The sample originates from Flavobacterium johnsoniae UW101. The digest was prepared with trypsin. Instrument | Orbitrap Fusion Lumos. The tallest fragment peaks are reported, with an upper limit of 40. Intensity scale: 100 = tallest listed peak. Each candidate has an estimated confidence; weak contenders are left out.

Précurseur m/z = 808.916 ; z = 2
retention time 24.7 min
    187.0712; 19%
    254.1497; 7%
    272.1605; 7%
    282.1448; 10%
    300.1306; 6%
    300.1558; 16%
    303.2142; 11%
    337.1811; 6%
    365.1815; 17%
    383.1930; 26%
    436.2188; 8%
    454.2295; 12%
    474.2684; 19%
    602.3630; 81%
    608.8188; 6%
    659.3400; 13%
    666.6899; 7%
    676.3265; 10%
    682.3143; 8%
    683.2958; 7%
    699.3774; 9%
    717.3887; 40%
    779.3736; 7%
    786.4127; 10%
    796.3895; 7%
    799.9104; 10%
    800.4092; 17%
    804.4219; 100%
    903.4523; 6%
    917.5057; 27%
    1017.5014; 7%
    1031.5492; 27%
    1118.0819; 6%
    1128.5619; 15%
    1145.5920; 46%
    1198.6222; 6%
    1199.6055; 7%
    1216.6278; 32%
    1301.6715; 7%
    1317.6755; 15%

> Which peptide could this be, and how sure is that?
#1 EGLTANNISN[+0.9840]GIERK - 99%

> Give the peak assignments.
187.0712 (b2), 272.1605 (a3), 282.1448 (b3-H2O), 300.1306 (ANN internal), 300.1558 (b3), 303.2142 (y2), 383.1930 (b4-H2O), 454.2295 (b5-H2O), 602.3630 (y5), 608.8188 (y11^2), 659.3400 (y12^2), 682.3143 (b7-H2O), 683.2958 (b7-NH3), 699.3774 (y6-H2O), 717.3887 (y6), 786.4127 (y7-H2O), 796.3895 (b8-NH3), 799.9104 (parent-H2O^2), 800.4092 (parent-NH3^2), 804.4219 (y7), 917.5057 (y8), 1031.5492 (y9), 1128.5619 (y10-NH3), 1145.5920 (y10), 1198.6222 (y11-H2O), 1199.6055 (y11-NH3), 1216.6278 (y11), 1317.6755 (y12)

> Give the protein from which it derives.
Uncharacterized protein (Fjoh_0601, A5FMD1), residues 913 to 927.

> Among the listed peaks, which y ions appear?
y2, y5, y6, y7, y8, y9, y10, y11 and y12.

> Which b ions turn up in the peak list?
b2 and b3.